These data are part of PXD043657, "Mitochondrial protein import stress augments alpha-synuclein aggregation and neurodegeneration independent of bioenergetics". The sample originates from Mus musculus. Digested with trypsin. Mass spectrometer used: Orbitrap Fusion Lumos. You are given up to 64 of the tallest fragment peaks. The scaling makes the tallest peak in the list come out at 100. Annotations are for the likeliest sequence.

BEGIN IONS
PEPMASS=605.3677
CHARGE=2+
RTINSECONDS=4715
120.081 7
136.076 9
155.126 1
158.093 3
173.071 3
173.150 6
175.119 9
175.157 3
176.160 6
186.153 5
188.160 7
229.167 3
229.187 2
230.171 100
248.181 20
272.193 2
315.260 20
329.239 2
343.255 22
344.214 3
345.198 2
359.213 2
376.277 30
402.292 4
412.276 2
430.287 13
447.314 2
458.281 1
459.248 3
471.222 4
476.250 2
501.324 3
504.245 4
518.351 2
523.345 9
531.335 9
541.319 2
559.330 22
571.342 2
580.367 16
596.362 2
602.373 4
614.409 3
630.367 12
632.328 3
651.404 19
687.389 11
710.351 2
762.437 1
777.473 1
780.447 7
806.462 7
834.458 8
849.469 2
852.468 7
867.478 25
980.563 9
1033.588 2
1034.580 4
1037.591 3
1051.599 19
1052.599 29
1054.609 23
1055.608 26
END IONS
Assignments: imm(F) = 120.081, whole tag = 230.171, a1 = 315.260, b1 = 343.255, y1 = 376.277, a2 = 402.292, b2-H2O = 412.276, b2 = 430.287, y2 = 523.345, a3 = 531.335, b3-H2O = 541.319, b3 = 559.330, y3 = 580.367, p-H2O^2 = 596.362, a4 = 602.373, b4 = 630.367, y4 = 651.404, b5 = 687.389, y5-H2O = 762.437, y5 = 780.447, a6 = 806.462, b6 = 834.458, y6-H2O = 849.469, y6 = 867.478
Interpretation: (+229.16)-LSEAGFK(+229.16) [secure, 99%]
Elemental formula: C50[13C]8H94N10[15N]2O15
Mass error: +3.1 ppm
Backbone bonds with an ion: 6 of 6
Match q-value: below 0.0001
Protein match: WD repeat-containing protein 47 (Wdr47, Q8CGF6)
Protein positions: 182-188
Protein's organism: Mus musculus
Observed mass: 1208.721 Da